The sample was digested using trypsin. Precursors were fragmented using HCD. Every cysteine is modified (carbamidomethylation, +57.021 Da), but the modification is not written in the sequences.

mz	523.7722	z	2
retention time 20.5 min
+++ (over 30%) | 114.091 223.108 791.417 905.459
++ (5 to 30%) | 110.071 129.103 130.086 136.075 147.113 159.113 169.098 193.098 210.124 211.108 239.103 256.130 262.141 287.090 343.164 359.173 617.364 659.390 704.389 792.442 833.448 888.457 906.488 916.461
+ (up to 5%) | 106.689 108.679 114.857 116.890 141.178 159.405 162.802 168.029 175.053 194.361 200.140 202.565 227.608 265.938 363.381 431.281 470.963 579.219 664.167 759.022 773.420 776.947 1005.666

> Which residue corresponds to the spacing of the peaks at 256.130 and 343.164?
A difference of 87.034 is observed; it matches serine (S), residue mass 87.032.

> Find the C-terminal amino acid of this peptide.
That is lysine (K).

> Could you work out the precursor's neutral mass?
A neutral mass of 1045.530 Da follows from (m/z − 1.00728) × 2.

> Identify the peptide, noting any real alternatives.
[Acetyl]-VNSSWQRK (very strong)

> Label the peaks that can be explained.
| m/z | ion |
|---|---|
| 114.091 | a1 |
| 129.103 | y1-18 |
| 130.086 | y1-17 |
| 147.113 | y1 |
| 239.103 | b2-17 |
| 256.130 | b2 |
| 343.164 | b3 |
| 431.281 | y3 |
| 704.389 | y5 |
| 773.420 | y6-18 |
| 791.417 | y6 |
| 905.459 | y7 |

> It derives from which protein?
Pyridoxal phosphate homeostasis protein (PLPBP, O94903), residues 126 to 133.

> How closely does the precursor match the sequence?
The error is -0.6 ppm relative to the theoretical m/z of 523.7725.

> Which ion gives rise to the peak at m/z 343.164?
At m/z 343.164 the ion is b3, which denotes the first 3 residues (VNS), charge 1+.